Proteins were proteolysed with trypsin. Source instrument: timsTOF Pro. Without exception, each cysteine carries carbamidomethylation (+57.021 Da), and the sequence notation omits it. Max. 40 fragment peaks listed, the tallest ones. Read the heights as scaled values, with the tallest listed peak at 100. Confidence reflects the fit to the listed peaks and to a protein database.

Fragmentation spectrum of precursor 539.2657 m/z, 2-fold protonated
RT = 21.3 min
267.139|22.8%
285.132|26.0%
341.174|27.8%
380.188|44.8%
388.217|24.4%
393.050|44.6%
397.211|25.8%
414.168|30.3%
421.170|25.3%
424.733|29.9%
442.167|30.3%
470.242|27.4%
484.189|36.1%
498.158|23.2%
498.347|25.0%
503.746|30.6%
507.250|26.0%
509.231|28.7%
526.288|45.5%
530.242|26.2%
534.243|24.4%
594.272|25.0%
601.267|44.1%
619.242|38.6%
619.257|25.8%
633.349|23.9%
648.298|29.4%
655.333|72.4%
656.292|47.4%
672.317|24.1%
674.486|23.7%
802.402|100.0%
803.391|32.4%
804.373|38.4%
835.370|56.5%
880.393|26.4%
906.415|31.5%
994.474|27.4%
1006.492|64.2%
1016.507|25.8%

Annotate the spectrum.
380.188 [int EHL], 503.746 [y8²⁺], 509.231 [int EHLE], 526.288 [y4], 534.243 [b5-H2O], 655.333 [y5], 802.402 [b7], 1006.492 [y8]

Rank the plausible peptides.
AGFFEHLEK (confidence 95%)